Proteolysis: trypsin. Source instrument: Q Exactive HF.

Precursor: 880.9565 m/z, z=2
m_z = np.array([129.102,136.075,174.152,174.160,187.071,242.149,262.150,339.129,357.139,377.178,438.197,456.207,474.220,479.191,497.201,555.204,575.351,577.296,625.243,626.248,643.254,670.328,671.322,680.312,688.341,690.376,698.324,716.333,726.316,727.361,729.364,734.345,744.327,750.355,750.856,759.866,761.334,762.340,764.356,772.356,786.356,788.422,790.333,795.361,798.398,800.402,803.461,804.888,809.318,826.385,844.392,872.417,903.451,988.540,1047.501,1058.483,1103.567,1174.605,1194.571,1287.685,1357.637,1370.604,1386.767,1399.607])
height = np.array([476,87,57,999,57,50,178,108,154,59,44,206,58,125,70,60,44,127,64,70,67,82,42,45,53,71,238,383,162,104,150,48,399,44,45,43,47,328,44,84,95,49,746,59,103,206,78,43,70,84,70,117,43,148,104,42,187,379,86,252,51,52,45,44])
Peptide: DATSVIADGQLITVDSR
Match confidence: very strong
Molecular formula: C73H125N21O29; Calculated mass: 1759.8952 Da; Intensity explained: 23%; Cleavages seen: 11 of 16; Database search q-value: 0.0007; From protein: Pyruvate kinase (pyk, A0A0G9F8V1); Neutral mass: 1759.898 Da; Stretches of unproven order: D1-A2, T3-S4, G9-Q10, T13-V14, S16-R17
Peak assignments:
262.150: y2
377.178: y3
577.296: y5
690.376: y6
803.461: y7
988.540: y9
1103.567: y10
1174.605: y11
1287.685: y12
1386.767: y13
187.071: b2
474.220: b5
357.139: b4-H2O
456.207: b5-H2O